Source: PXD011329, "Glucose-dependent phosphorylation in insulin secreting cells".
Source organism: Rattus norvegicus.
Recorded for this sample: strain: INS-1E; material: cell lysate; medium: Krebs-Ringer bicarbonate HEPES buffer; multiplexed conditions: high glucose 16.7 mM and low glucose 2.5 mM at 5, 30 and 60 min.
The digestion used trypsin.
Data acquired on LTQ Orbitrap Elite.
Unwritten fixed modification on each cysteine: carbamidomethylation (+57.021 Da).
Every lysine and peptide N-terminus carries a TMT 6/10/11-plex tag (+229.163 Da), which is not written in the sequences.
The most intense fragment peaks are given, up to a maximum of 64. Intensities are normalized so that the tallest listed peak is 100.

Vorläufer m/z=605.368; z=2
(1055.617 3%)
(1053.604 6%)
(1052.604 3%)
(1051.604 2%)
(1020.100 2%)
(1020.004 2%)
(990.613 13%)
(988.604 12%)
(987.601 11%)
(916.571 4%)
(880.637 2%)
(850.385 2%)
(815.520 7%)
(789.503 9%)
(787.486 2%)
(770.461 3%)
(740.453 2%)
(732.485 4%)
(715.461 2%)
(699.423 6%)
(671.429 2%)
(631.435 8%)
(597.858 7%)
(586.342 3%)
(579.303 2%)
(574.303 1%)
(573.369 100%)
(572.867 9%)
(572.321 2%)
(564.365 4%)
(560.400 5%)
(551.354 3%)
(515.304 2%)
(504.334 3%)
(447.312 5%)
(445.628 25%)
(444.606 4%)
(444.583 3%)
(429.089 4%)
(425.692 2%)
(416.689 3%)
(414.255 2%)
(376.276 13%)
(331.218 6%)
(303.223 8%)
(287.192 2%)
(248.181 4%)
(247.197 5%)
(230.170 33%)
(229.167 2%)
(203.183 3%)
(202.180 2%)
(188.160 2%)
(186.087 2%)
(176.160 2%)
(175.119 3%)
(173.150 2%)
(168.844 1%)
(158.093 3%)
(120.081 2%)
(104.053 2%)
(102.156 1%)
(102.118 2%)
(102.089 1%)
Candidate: TM[Oxidation]TALAK (90%)
Modifications: oxidation on M2
Matched intensity: 53%
Bonds covered: 6 of 6
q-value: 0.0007
Precursor neutral mass: 1208.721 Da
Residues the ladder does not order: none
Peak assignments: immonium M = 104.053; whole tag = 230.170; a1 = 303.223; b1 = 331.218; y1 = 376.276; b2-CH4SO = 414.255; y2 = 447.312; b3-CH4SO = 515.304; y3 = 560.400; p-CH4SO++ = 573.369; b3 = 579.303; b4-CH4SO = 586.342; y4 = 631.435; b5-CH4SO = 699.423; y5-NH3 = 715.461; y5 = 732.485; b6-CH4SO = 770.461; y6-CH4SO = 815.520